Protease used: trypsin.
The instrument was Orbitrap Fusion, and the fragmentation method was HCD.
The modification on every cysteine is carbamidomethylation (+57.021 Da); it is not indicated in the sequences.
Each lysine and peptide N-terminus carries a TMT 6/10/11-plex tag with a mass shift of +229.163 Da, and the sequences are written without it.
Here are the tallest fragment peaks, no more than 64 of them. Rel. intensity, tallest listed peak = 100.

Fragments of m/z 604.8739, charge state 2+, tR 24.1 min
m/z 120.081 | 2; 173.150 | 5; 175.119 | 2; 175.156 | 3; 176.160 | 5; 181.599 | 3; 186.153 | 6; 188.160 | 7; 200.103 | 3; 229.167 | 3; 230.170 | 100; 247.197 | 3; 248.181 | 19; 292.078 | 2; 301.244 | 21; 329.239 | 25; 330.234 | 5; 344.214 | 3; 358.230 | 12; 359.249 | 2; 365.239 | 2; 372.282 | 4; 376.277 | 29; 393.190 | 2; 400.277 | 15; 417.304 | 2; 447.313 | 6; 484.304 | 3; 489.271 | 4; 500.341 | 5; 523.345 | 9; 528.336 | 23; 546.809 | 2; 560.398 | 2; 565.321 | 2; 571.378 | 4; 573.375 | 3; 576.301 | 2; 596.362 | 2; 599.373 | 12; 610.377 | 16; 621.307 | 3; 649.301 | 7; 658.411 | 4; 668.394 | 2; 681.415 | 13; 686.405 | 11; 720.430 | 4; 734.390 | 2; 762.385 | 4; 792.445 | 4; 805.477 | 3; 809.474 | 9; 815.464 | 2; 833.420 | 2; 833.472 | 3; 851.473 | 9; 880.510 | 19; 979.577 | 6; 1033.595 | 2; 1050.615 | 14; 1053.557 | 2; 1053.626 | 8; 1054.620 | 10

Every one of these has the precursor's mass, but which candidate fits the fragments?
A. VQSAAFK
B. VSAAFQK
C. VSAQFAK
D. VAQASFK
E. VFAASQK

(D)

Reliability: 0.99
Annotation:
| m/z | ion |
|---|---|
| 376.277 | y1 |
| 523.345 | y2 |
| 610.377 | y3 |
| 681.415 | y4 |
| 809.474 | y5 |
| 880.510 | y6 |
| 329.239 | b1 |
| 400.277 | b2 |
| 528.336 | b3 |
| 599.373 | b4 |
| 686.405 | b5 |
| 833.472 | b6 |
| 359.249 | y1-NH3 |
| 792.445 | y5-NH3 |
| 668.394 | b5-H2O |
| 815.464 | b6-H2O |
| 301.244 | a1 |
| 372.282 | a2 |
| 500.341 | a3 |
| 571.378 | a4 |
| 658.411 | a5 |
| 805.477 | a6 |
| 596.362 | parent-NH3^2 |
| 200.103 | int AQ |
| 120.081 | Imm-F |
| 230.170 | intact tag |